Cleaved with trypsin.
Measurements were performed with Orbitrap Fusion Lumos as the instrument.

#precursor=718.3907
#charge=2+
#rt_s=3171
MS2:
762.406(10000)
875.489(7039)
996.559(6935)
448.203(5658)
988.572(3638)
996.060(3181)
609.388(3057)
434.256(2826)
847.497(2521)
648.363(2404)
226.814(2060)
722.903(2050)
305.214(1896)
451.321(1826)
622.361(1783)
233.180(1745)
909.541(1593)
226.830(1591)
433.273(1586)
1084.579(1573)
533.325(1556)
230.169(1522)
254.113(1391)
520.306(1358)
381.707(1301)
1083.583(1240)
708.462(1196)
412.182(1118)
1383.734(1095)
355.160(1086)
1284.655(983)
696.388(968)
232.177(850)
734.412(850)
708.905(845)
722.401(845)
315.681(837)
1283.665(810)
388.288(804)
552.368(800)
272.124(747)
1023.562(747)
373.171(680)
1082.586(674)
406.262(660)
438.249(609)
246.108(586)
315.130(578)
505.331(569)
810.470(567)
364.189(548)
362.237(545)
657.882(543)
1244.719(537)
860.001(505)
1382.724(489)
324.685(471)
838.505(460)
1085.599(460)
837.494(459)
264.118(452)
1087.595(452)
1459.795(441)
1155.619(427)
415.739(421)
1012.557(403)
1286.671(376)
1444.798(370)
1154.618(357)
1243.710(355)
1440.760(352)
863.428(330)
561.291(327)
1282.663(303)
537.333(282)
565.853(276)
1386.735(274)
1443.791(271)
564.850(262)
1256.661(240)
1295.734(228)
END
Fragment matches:
y(3)-H2O: 246.108
internal-PSS-H2O: 254.113
y(3): 264.118
internal-PSS: 272.124
cleaved tag: 305.214
b(1): 362.237
internal-PSST: 373.171
b(2): 433.273
y(5): 448.203
b(3): 520.306
y(6): 561.291
b(4): 648.363
a(5): 734.412
b(5): 762.406
a(6): 847.497
b(6): 875.489
b(7): 988.572
Call: (+304.21)-GASQNIIPSSTG
Reliability: 99%
Other contenders: nothing close
Mods: a TMTpro tag on the N-terminus; Elemental formula: C54[13C]7H103N15[15N]2O22; Share of listed intensity explained: 40%; Bond coverage: 8 of 11; Specificity: one end was not made by the enzyme; Order not shown by the fragments: P8-S9, S10-G12